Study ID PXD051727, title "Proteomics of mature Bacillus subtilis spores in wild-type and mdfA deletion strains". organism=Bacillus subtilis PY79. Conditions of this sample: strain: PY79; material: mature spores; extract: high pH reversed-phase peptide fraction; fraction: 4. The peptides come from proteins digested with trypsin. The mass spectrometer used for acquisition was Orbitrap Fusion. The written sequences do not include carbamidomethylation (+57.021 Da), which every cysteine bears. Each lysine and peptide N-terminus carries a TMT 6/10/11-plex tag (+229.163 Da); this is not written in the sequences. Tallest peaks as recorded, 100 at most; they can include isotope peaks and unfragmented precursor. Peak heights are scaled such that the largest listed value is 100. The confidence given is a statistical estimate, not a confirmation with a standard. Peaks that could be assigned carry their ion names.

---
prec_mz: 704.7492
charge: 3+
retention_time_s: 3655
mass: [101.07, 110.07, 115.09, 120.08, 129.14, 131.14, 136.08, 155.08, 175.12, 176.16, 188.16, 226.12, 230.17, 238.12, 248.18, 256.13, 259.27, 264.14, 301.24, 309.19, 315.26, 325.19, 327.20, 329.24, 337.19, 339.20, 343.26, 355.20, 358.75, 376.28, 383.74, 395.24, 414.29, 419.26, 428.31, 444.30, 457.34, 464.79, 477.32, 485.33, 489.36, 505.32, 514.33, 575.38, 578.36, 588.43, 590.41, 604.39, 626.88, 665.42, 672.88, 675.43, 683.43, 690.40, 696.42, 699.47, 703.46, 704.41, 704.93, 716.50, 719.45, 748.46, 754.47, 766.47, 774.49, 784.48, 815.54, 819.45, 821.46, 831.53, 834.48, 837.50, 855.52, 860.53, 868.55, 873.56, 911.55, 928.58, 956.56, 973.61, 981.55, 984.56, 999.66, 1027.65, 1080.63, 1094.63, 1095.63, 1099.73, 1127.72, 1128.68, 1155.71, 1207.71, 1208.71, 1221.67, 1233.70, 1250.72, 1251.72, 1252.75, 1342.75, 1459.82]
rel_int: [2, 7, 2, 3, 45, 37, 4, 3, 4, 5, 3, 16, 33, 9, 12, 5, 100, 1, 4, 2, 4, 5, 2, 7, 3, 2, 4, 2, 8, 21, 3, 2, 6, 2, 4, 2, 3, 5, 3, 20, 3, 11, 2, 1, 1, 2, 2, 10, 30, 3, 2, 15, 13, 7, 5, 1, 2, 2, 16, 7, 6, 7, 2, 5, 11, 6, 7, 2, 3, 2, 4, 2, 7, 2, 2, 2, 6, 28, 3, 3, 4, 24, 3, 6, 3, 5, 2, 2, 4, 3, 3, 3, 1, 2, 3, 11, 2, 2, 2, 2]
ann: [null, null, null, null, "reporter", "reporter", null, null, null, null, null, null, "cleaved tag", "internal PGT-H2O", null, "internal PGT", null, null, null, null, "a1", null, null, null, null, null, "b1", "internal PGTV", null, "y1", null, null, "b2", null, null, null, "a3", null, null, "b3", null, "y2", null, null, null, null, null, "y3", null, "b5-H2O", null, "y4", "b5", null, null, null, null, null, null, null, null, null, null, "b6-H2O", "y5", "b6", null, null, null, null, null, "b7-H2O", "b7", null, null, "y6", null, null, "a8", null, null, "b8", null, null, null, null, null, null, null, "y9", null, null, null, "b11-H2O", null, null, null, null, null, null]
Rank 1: IAAPTTAEPGTVVAVEK - very strong, 99%
Modified residues: only the fixed ones; Theoretical neutral mass: 2111.2244 Da; Precursor mass error: +0.7 ppm; Cleavages seen: 13 of 16; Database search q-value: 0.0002; Measured neutral mass: 2111.226 Da; Residues the ladder does not order: P4-T5, P9-T11